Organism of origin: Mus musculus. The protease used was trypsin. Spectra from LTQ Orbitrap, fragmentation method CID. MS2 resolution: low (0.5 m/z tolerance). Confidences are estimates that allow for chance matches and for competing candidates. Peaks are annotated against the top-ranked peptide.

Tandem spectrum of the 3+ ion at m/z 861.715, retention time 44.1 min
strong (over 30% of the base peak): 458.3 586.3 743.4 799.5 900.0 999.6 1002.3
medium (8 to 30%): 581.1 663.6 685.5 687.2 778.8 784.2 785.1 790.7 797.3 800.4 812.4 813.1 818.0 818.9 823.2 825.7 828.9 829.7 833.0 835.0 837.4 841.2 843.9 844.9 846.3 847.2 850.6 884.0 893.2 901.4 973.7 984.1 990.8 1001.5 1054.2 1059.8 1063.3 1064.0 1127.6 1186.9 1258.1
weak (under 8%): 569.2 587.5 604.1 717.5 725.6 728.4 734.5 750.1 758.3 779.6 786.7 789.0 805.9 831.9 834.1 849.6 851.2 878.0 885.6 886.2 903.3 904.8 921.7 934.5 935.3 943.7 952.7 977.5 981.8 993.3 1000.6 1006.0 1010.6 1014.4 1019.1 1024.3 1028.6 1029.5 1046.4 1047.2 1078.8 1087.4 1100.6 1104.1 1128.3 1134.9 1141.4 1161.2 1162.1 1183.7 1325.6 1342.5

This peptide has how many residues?
The peptide has 23 residues.

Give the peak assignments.
458.3: y4, 586.3: y5, 685.5: y6, 799.5: y7, 1100.6: y10, 663.6: y12 2+, 743.4: y13 2+, 900.0: y16 2+, 973.7: y17 2+, 1002.3: y18 2+, 1059.8: y19 2+, 999.6: b18 2+, 687.2: b7-H3PO4, 758.3: b8-H3PO4, 884.0: b16-H2O 2+, 1014.4: b19-H3PO4 2+, 581.1: b5 or b11-H3PO4 2+, 1063.3: b19 2+ or b20-H3PO4 2+, 587.5: y5 13C

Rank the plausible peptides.
1) ANS[+79.9663]LDGFAQNC[+57.0215]PQDSVNVQPVSR (99%)

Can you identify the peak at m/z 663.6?
The signal at m/z 663.6 corresponds to y12 2+, namely the last 12 residues (PQDSVNVQPVSR), charge 2+.

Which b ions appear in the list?
b18.

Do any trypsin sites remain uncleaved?
None.

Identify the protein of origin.
A-kinase anchor protein SPHKAP (Sphkap, Q6NSW3), residues 1242 to 1264.